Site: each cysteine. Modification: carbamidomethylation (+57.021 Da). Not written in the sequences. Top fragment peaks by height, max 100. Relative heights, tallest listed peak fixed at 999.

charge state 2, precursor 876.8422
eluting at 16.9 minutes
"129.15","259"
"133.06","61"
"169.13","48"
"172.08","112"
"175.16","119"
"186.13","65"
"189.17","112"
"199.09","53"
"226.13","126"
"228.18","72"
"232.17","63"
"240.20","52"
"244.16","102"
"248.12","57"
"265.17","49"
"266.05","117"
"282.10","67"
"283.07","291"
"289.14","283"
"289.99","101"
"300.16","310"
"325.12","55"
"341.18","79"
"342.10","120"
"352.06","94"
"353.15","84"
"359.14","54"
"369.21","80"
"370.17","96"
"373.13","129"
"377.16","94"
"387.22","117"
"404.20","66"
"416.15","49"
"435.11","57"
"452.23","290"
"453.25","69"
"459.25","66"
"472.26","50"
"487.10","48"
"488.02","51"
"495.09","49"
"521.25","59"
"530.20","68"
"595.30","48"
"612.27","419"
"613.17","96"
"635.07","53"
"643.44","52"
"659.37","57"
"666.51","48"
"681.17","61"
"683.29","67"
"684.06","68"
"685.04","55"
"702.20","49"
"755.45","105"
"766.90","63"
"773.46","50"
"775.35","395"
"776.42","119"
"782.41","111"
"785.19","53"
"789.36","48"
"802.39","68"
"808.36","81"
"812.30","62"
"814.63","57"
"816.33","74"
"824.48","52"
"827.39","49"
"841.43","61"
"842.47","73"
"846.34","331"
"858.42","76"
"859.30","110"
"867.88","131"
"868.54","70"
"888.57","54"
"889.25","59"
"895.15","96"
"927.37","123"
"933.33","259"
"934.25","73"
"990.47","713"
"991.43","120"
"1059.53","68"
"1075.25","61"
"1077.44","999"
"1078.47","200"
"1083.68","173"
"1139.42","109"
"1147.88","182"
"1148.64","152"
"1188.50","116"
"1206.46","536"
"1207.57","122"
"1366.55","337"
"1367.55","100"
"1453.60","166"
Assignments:
y10	1077.44
y9	990.47
y11	1206.46
y5	612.27
y6	775.35
y12	1366.55
y7	846.34
b3	300.16
b3-NH3	283.07
y4	452.23
y3	289.14
y8	933.33
y10+i	1078.47
y13	1453.60
p-H2O(2+)	867.88
y11+i	1207.57
y9+i	991.43
y1	175.16
y6+i	776.42
b4	387.22
y11-H2O	1188.50
b2	172.08
y14-H2O(2+)	782.41
y12+i	1367.55
y5+i	613.17
b4-NH3	370.17
b4-H2O	369.21
y8+i	934.25
y4+i	453.25
b5-NH3	530.20
y10-H2O	1059.53
b8-H2O	802.39
b3-H2O	282.10
y2	232.17
b9-H2O	889.25
y4-NH3	435.11
a4	359.14
Match: NGQSCESGSAYCYGGR
Estimated confidence: 0.99
Theoretical neutral mass: 1751.6628 Da; Error: +4.0 ppm; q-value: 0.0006; Neutral mass: 1751.670 Da

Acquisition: The material is from Sus scrofa domesticus. Extracellular vesicles isolated by differential ultracentrifugation and 0.22 µm filtration; lysed in 8 M urea, trypsin digested; nano-LC C18 75 min gradient on UltiMate 3000 coupled to Orbitrap Fusion Lumos, positive mode, data-dependent acquisition. Proteolysis was carried out with trypsin. Precursor fragmentation: HCD. Expect fragment mass errors of up to 0.5 m/z.